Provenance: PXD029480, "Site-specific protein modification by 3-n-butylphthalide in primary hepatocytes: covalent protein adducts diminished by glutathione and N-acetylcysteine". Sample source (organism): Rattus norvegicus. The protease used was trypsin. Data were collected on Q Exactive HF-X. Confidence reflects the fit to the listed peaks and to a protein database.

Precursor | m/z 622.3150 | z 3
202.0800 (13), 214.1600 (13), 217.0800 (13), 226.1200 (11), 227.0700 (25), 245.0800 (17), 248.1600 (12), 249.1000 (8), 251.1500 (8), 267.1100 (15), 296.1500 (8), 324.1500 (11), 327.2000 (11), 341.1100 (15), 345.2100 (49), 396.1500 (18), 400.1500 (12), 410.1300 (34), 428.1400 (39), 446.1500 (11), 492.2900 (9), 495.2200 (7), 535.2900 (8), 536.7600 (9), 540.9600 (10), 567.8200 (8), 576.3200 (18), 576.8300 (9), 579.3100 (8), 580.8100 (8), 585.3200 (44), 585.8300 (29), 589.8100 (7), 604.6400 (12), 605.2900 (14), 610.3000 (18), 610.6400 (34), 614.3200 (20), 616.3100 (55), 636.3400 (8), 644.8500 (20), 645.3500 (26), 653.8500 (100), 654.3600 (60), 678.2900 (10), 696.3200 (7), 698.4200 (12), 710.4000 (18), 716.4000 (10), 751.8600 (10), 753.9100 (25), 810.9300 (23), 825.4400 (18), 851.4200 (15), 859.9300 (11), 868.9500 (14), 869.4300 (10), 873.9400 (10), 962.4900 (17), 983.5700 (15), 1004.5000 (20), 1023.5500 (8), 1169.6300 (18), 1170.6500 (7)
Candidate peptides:
- EDNSIHWERPQKPTK - 0.99
Chemical formula: C81H125N25O26
Calculated monoisotopic mass: 1863.9228 Da
Precursor mass error: +0.2 ppm
Matched intensity: 56%
Backbone bonds with an ion: 10 of 14
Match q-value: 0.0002
Observed mass: 1863.923 Da
Residues whose order the peaks leave open: E1-D2, E8-R9, P10-K12
Fragment assignments: 248.16: y2; 345.21: y3; 698.42: y6; 983.57: y8; 492.29: y8 2+; 1169.63: y9; 585.32: y9 2+; 653.85: y10 2+; 710.40: y11 2+; 753.91: y12 2+; 810.93: y13 2+; 540.96: y13 3+; 245.08: b2; 446.15: b4; 859.93: b14 2+; 327.20: y3-H2O; 576.32: y9-H2O 2+; 644.85: y10-H2O 2+; 645.35: y10-NH3 2+; 227.07: b2-H2O; 341.11: b3-H2O; 428.14: b4-H2O; 678.29: b6-H2O; 751.86: b12-H2O 2+; 217.08: a2; 616.31: precursor-H2O 3+; 202.08: int NS; 226.12: int PQ; 251.15: int IH